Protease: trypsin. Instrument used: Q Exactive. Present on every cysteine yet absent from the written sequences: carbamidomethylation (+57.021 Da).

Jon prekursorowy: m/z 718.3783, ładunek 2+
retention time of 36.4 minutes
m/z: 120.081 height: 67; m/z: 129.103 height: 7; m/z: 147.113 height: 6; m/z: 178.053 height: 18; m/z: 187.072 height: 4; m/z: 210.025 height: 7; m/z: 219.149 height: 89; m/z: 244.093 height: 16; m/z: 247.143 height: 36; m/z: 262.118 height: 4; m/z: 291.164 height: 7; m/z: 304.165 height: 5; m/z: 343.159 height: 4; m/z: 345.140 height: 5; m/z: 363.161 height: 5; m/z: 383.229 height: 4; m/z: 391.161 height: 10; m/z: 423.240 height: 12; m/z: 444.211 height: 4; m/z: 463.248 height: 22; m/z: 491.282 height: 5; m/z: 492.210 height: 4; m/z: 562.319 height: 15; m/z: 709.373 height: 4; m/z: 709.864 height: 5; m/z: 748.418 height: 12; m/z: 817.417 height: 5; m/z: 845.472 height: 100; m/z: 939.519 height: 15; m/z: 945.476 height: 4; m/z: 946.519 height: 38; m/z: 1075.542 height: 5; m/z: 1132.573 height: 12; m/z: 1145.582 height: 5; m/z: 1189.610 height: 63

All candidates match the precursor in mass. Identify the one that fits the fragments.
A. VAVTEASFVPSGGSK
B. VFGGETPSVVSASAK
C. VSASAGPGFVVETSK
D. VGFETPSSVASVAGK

(B)

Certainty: 0.99
Explained peaks:
mz,ion
845.472,y9
219.149,a2
120.081,Imm-F
1189.610,y13
946.519,y10
247.143,b2
463.248,y5
244.093,int GGE
562.319,y6
423.240,y9²⁺
748.418,y8
1132.573,y12
391.161,int FGGE
129.103,y1-H2O
147.113,y1
709.864,precursor-NH3²⁺
304.165,b3
345.140,int GGET
709.373,precursor-H2O²⁺
187.072,int GE
262.118,int FGG
383.229,int PSVV
Apparently also in the isolation window: AFRDEVVQSIGSK/2 at m/z 718.38, with y3 291.164, y5 491.282, b7 817.417, b8 945.476